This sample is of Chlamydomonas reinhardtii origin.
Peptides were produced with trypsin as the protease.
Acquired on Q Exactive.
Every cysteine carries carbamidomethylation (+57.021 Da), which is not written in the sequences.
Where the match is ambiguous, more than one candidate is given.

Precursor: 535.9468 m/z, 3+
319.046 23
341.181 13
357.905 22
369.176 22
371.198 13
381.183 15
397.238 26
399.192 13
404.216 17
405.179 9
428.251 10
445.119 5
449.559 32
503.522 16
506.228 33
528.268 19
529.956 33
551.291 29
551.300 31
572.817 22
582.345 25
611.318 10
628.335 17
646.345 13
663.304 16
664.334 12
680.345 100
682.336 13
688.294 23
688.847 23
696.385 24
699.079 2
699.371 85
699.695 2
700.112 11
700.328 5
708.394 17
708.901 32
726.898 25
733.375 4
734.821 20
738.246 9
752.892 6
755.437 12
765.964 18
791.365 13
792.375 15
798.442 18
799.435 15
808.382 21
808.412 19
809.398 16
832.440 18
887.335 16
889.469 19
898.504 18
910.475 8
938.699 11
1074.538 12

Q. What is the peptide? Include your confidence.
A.
* TKTPEAAVQEFQTR [0.99]

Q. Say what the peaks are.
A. {"341.181": "b7-H2O++", "369.176": "int. PEAA", "399.192": "int. TPEA", "405.179": "int. QEF", "428.251": "b4", "506.228": "int. EFQT", "528.268": "b10++", "551.291": "y4", "628.335": "b6", "663.304": "y5-NH3", "680.345": "y5", "682.336": "b7-NH3", "688.847": "y12++", "699.371": "b7", "752.892": "y13++", "791.365": "y6-NH3", "798.442": "b8", "808.382": "y6", "889.469": "y7-H2O"}